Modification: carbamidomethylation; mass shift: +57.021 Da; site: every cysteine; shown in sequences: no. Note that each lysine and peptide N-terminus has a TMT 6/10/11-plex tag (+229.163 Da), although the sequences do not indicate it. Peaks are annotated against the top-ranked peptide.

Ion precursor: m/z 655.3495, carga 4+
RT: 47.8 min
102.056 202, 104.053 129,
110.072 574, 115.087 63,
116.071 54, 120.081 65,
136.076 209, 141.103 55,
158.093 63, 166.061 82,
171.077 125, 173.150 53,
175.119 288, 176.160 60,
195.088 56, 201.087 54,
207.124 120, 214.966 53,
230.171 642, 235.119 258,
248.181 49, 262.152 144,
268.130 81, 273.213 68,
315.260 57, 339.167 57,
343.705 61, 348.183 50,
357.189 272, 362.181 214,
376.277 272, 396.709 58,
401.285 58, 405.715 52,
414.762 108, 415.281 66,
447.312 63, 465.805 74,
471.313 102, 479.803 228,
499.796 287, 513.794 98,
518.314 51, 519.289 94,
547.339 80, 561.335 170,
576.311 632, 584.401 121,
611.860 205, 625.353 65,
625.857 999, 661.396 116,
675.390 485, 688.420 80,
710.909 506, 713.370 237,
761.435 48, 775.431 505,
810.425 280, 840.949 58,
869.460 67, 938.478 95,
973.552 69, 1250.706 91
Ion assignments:
* 175.119 = y1 +R
* 519.289 = y5
* 576.311 = y6 +G
* 713.370 = y7 +H
* 357.189 = y7++
* 810.425 = y8 +P
* 405.715 = y8++
* 938.478 = y10 +GA
* 415.281 = b3++ +IKE
* 479.803 = b4++ +E
* 561.335 = b5++ +Y
* 1250.706 = b6 +E
* 625.857 = b6++
* 675.390 = b7++ +V
* 710.909 = b8++ +A
* 775.431 = b9++ +E
* 840.949 = b10++ +M
* 869.460 = b11++ +G
* 158.093 = y1-NH3
* 348.183 = y7-H2O++
* 396.709 = y8-H2O++
* 315.260 = a1
* 195.088 = HG internal
* 201.087 = AE internal
* 207.124 = PH-CO internal
* 235.119 = PH internal
* 102.056 = imm E
* 104.053 = imm M
* 110.072 = imm H
* 136.076 = imm Y
* 230.171 = tag ion
Proposed peptides:
* IKEEYEVAEMGAPHGSASVR: 99%
Modified residues: only the fixed ones | Formula: C108[13C]8H186N28[15N]2O36S | Monoisotopic mass: 2617.3576 Da | Bond coverage: 14 of 19 | Protein: Interferon-induced transmembrane protein 3 (Ifitm3, Q9CQW9) | Neutral mass: 2617.369 Da | Stretches of unproven order: I1-E3, S16-V19

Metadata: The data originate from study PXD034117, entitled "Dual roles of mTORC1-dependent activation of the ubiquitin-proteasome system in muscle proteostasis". Sampled organism(s): Mus musculus. Sample details: material: skeletal muscle. The proteins had been digested by trypsin. Measured on Q Exactive HF.